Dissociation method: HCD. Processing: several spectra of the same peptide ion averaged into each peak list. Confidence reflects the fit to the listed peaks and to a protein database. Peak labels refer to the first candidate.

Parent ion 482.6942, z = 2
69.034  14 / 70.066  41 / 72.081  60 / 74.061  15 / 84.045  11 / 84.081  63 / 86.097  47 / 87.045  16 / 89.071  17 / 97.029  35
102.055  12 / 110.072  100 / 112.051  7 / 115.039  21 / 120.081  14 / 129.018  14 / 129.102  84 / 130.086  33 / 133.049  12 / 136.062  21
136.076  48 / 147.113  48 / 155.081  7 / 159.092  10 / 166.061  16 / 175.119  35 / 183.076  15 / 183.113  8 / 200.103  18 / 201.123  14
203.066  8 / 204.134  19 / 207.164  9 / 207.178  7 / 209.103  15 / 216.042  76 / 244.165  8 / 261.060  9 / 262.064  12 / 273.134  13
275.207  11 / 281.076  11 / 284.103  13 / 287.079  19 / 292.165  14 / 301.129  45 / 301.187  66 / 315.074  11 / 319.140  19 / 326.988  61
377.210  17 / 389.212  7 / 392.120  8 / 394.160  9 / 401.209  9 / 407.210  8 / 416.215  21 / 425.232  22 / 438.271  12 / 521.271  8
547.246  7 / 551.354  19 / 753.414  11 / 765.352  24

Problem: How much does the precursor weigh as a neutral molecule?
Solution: That works out to 963.374 Da: (m/z − 1.00728) × 2.

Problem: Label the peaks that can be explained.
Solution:
147.113	y1 +K
204.134	y2 +G
301.187	y3 +P
521.271	y5 +GY
315.074	b2 +Y(+79.97)A
129.102	y1-H2O
130.086	y1-NH3
216.042	a1
287.079	a2
70.066	P immonium
84.045	E-H2O immonium
84.081	K-NH3 immonium
102.055	E immonium
136.076	Y immonium

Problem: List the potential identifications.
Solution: Y(+79.97)AEGYPGK
Reliability: 0.95

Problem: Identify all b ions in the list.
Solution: b2.

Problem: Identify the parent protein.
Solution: Serine hydroxymethyltransferase (glyA, P0A825), residues 55 to 62.

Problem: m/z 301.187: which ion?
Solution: m/z 301.187 is identified as y3, representing the last 3 residues (PGK), charge 1+.